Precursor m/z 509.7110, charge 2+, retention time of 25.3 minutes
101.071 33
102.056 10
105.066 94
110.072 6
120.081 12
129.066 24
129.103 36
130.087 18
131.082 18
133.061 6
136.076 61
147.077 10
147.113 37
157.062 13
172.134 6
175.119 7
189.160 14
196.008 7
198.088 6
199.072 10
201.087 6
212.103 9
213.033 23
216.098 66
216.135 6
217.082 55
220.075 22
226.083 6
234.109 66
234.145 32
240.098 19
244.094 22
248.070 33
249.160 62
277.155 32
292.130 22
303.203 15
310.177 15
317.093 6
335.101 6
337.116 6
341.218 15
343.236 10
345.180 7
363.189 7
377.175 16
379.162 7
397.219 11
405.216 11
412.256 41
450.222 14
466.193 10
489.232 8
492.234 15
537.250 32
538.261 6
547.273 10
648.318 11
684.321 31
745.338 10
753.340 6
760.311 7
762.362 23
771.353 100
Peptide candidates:
* SC[Carbamidomethyl]SFSSESK (99%)
Mods: carbamidomethylation on C2; Precursor mass error: +0.1 ppm; Bond coverage: 8 of 8; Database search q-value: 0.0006; Order taken from the database: none
Peak labels: 147.113 y1, 234.145 y2, 363.189 y3, 450.222 y4, 537.250 y5, 684.321 y6, 771.353 y7, 466.193 y8++, 248.070 b2, 335.101 b3, 129.103 y1-H2O, 130.087 y1-NH3, 216.135 y2-H2O, 345.180 y3-H2O, 753.340 y7-H2O, 377.175 y7-H2O++, 317.093 b3-H2O, 220.075 a2, 102.056 imm E, 120.081 imm F

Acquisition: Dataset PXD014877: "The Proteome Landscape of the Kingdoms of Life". Experimental condition: organism: Gallus gallus; fraction: high-pH fraction 7. Enzyme: trypsin. Fragment spectra were generated by HCD and measured on Q Exactive.